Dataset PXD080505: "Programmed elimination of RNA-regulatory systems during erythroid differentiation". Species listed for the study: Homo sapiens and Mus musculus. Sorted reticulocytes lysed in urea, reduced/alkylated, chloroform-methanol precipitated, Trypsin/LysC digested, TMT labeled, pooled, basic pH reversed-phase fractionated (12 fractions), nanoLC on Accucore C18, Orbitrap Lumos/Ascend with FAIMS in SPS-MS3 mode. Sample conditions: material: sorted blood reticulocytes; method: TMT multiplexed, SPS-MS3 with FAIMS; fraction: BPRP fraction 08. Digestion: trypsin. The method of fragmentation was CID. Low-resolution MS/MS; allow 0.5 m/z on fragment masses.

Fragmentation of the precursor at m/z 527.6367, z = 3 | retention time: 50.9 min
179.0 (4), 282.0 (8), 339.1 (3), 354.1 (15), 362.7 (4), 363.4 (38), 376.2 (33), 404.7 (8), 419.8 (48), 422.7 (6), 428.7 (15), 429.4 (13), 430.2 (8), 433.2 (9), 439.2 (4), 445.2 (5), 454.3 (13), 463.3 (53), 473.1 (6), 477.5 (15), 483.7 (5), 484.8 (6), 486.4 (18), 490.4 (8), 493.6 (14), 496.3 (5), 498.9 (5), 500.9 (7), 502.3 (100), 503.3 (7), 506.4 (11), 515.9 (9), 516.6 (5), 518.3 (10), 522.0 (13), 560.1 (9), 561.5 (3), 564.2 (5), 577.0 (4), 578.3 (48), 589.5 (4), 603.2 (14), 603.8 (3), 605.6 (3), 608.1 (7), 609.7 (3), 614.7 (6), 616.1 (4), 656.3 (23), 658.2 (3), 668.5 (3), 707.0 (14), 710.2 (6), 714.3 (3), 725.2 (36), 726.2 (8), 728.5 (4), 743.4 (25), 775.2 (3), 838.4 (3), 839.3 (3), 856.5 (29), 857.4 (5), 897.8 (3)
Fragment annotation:
376.2 y1 +K(tmt)
463.3 y2 +S
578.3 y3 +D
725.2 y4 +M(ox)
838.4 y5 +I
419.8 y5^2
656.3 b4
743.4 b5 +S
856.5 b6 +I
428.7 b6^2
502.3 b7^2 +M(ox)
560.1 b8^2 +D
603.2 b9^2 +S
445.2 y2-18
363.4 b5-18^2 or y4^2
454.3 b2-18 or y6-18^2
522.0 precursor-18^3
726.2 y4 13C
857.4 b6 13C
Suggested sequence: (tmt)-LEAISIM(ox)DSK(tmt) (99%)
Modifications: a TMT 6/10/11-plex tag on the N-terminus, oxidation on M7 and a TMT 6/10/11-plex tag on K10
Mass error: -0.9 ppm
Intensity explained: 64%
Bonds covered: 6 of 9
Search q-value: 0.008
Source protein: Valine--tRNA ligase (Vars1, Q9Z1Q9)
Taxon: Mus musculus